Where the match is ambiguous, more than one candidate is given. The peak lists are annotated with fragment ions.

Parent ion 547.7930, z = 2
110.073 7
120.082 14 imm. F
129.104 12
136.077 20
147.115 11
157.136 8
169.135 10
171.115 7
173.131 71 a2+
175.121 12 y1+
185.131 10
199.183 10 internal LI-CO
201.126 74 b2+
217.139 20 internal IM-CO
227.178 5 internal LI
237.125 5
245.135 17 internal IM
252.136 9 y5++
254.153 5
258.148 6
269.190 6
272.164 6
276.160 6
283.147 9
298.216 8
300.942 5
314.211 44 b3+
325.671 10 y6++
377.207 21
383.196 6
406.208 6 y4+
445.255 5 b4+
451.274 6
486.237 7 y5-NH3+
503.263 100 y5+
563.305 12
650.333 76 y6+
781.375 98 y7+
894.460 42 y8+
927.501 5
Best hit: SLIMFPSGSR (prob. 99%)
Elemental formula: C48H79N13O14S
Error: +11.3 ppm
Matched intensity: 76%
Backbone bonds with an ion: 6 of 9
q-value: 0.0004
Residues the ladder does not order: S1-L2, S7-S9

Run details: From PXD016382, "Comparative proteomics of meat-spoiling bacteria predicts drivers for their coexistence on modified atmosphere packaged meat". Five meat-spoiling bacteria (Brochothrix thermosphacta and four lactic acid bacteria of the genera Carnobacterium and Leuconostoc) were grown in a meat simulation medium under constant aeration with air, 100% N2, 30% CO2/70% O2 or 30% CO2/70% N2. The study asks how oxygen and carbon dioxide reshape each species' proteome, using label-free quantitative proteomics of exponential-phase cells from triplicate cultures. Peptides were produced with trypsin as the protease. How were the spectra acquired? On Q Exactive HF-X, using HCD.